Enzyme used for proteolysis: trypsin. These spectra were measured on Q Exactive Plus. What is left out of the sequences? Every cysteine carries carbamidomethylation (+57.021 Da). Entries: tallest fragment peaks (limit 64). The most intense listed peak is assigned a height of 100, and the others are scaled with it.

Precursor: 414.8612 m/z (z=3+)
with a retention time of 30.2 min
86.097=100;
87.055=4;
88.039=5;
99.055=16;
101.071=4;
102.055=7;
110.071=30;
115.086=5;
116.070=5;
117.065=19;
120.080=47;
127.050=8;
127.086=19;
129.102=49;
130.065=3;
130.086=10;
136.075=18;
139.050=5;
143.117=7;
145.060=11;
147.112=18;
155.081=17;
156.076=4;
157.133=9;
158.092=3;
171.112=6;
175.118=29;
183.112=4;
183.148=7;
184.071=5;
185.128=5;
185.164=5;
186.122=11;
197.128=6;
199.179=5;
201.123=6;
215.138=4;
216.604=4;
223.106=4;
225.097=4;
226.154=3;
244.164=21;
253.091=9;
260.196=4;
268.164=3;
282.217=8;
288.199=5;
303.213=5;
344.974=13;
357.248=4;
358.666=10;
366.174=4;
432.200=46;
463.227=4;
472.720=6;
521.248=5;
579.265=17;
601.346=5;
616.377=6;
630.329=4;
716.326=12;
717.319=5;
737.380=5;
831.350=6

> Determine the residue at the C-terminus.
It is arginine (R).

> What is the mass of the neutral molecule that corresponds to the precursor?
Neutral mass = 3 × (m/z − 1.00728) = 1241.562 Da.

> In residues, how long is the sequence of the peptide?
11 residues in total.

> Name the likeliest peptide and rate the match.
* GSGPLDHFPCR (99%)

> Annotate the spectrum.
175.118 = y_1, 432.200 = y_3, 216.604 = y_3²⁺, 579.265 = y_4, 716.326 = y_5, 358.666 = y_5²⁺, 831.350 = y_6, 472.720 = y_7²⁺, 521.248 = y_8²⁺, 145.060 = b_2, 158.092 = y_1-NH3, 127.050 = b_2-H2O, 184.071 = b_3-H2O, 117.065 = a_2, 127.086 = internal GP-CO, 155.081 = internal GP, 225.097 = internal DH-CO, 253.091 = internal DH, 268.164 = internal GPL, 366.174 = internal LDH, 463.227 = internal PLDH, 86.097 = imm(L/I), 88.039 = imm(D), 110.071 = imm(H), 120.080 = imm(F)

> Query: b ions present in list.
b2.